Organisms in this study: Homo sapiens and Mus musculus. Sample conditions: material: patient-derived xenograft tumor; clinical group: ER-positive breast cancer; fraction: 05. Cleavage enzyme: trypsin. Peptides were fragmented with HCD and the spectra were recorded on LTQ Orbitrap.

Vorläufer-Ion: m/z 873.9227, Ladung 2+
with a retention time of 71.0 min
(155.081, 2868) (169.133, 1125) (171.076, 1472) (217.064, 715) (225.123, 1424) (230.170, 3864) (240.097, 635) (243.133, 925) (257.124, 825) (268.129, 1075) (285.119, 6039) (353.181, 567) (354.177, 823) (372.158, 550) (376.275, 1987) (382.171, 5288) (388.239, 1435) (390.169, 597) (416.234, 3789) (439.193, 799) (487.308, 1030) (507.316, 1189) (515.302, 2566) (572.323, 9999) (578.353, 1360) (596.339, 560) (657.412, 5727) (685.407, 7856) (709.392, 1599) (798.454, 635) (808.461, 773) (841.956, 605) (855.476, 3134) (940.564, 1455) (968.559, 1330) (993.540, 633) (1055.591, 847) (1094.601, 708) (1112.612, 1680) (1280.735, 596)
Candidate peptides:
  [Acetyl]-SIM[Oxidation]SYNGGAVMAMK[TMT6plex], probability 0.90
Modified residues: acetylation on the N-terminus, oxidation on M3 and a TMT 6/10/11-plex tag on K14 | Elemental formula: C71[13C]4H124N17[15N]O23S3 | Error: -2.6 ppm | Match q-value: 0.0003 | Neutral mass: 1745.831 Da
Fragment annotation: 376.275: y1, 507.316: y2, 578.353: y3, 709.392: y4, 808.461: y5, 993.540: y8, 243.133: b2, 390.169: b3, 225.123: b2-H2O, 372.158: b3-H2O, 230.170: intact tag